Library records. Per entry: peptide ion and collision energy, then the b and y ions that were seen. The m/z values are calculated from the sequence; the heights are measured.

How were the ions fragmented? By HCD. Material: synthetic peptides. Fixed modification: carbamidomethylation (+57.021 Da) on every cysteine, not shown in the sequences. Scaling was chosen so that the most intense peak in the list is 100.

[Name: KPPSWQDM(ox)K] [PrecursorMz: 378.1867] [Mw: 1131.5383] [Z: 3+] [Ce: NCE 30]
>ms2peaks
294.148, 100% = y2; 410.240, 82% = b4;
409.175, 69% = y3; 226.155, 54% = b2;
537.234, 40% = y4; 147.113, 40% = y1;
596.319, 18% = b5; 323.208, 12% = b3;
298.663, 4% = b5++; 502.729, 3% = y8++;
723.313, 3% = y5
END

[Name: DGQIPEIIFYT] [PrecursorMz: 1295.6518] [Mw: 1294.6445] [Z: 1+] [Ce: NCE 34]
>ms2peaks
301.114, 100% = b3; 414.198, 38% = b4;
753.378, 21% = b7; 640.294, 19% = b6;
173.056, 7% = b2; 882.461, 5% = y7;
866.462, 5% = b8; 511.251, 3% = b5;
1013.530, 2% = b9; 430.197, 1% = y3;
995.545, 1% = y8; 1176.594, 1% = b10;
785.408, 1% = y6
END

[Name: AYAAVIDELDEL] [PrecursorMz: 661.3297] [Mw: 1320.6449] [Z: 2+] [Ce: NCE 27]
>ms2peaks
132.102, 100% = y1; 377.182, 79% = b4;
476.250, 79% = b5; 618.298, 73% = y5;
306.145, 64% = b3; 235.108, 45% = b2;
589.334, 37% = b6; 833.404, 30% = b8;
1061.515, 29% = b10; 376.171, 27% = y3;
261.145, 14% = y2; 946.488, 13% = b9;
704.361, 11% = b7
END

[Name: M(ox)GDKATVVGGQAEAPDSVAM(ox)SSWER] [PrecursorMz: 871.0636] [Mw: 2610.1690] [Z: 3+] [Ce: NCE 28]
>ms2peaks
1280.558, 100% = y11; 640.782, 50% = y11++;
818.408, 48% = b8; 530.758, 41% = b11++;
882.377, 39% = y7; 719.339, 28% = b7;
566.277, 28% = b12++; 1351.595, 22% = y12;
1068.478, 17% = y9; 676.301, 15% = y12++;
811.340, 14% = y6; 1331.626, 12% = b14;
175.119, 12% = y1; 1060.509, 11% = b11;
490.241, 11% = y3; 1183.505, 10% = y10;
1260.589, 10% = b13; 577.273, 9% = y4;
630.798, 9% = b13++; 932.451, 9% = b10;
664.305, 8% = y5; 409.707, 8% = b8++
END

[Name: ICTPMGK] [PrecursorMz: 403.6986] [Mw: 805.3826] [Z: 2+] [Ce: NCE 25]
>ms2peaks
693.306, 100% = y6; 533.275, 86% = y5;
432.228, 47% = y4; 274.122, 31% = b2;
204.134, 10% = y2; 347.157, 7% = y6++;
335.175, 6% = y3; 147.113, 5% = y1;
375.170, 4% = b3; 216.617, 1% = y4++
END

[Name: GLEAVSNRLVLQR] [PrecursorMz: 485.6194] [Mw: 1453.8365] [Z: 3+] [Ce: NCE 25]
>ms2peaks
642.873, 100% = y11++; 578.352, 57% = y10++;
542.833, 27% = y9++; 493.299, 25% = y8++;
171.113, 15% = b2; 300.155, 5% = b3;
416.262, 5% = y3; 371.193, 4% = b4;
449.783, 3% = y7++; 515.330, 2% = y4;
470.261, 1% = b5; 628.414, 1% = y5;
303.178, 1% = y2; 175.119, 1% = y1;
392.761, 1% = y6++; 414.222, 1% = b8++;
208.634, 1% = y3++
END

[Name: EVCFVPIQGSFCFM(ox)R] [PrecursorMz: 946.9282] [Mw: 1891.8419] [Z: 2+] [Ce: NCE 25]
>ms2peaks
1258.571, 100% = y10; 536.217, 25% = b4;
635.286, 15% = b5; 629.789, 12% = y10++;
389.149, 12% = b3; 920.375, 9% = y7;
1357.639, 7% = y11; 1048.434, 6% = y8;
1504.708, 3% = y12; 679.323, 3% = y11++;
832.873, 2% = y13++; 629.253, 1% = y4;
229.118, 1% = b2; 863.354, 1% = y6;
776.322, 1% = y5; 1161.518, 1% = y9;
469.223, 1% = y3; 973.481, 1% = b8;
1664.738, 1% = y13; 845.423, 1% = b7;
322.154, 1% = y2; 175.119, 1% = y1
END

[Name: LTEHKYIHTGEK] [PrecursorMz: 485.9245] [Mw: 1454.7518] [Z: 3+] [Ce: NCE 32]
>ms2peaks
147.113, 100% = y1; 556.796, 36% = y9++;
671.841, 29% = y11++; 434.225, 24% = y4;
571.283, 24% = y5; 847.431, 18% = y7;
655.330, 12% = b11++; 215.139, 10% = b2;
772.399, 10% = b6; 333.177, 10% = y3;
286.145, 9% = y5++; 975.526, 9% = y8;
684.367, 8% = y6; 488.267, 8% = y8++;
621.317, 8% = y10++; 424.219, 6% = y7++;
511.775, 5% = b8++; 481.241, 5% = b4;
562.298, 5% = b9++; 590.809, 4% = b10++;
885.483, 4% = b7; 386.703, 3% = b6++;
276.155, 3% = y2
END

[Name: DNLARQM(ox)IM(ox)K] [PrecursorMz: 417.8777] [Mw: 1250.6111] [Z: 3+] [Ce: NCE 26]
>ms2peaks
455.236, 100% = y7++; 511.778, 84% = y8++;
419.717, 59% = y6++; 230.077, 47% = b2;
147.113, 13% = y1; 568.799, 8% = y9++;
407.232, 8% = y3; 294.148, 8% = y2;
343.161, 4% = b3; 554.268, 4% = y4;
682.326, 3% = y5; 341.667, 1% = y5++
END

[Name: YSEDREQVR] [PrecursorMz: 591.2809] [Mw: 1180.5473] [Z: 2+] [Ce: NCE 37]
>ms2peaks
344.198, 100% = y5++; 175.119, 87% = y1;
401.712, 68% = y6++; 908.374, 30% = b7;
531.289, 26% = y4; 1007.443, 18% = b8;
251.103, 18% = b2; 509.749, 16% = y8++;
780.316, 13% = b6; 402.246, 13% = y3;
274.187, 9% = y2; 466.233, 8% = y7++;
651.273, 7% = b5; 495.172, 3% = b4;
454.691, 3% = b7++
END

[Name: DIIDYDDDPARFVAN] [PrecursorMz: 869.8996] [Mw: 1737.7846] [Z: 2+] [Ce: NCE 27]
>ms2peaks
229.118, 100% = b2; 774.426, 56% = y7;
204.098, 49% = y2; 1397.597, 43% = y12;
1119.506, 39% = y10; 457.229, 29% = b4;
1535.701, 28% = b13; 133.061, 27% = y1;
342.202, 25% = b3; 1282.570, 25% = y11;
645.286, 25% = b11++; 1436.633, 17% = b12;
889.453, 16% = y8; 1004.480, 16% = y9;
1289.564, 16% = b11; 620.293, 10% = b5;
1510.681, 9% = y13; 606.336, 7% = y5;
718.820, 7% = b12++; 1606.738, 7% = b14;
303.166, 5% = y3; 755.844, 5% = y13++;
735.320, 4% = b6; 965.373, 4% = b8;
803.873, 3% = b14++; 450.235, 3% = y4
END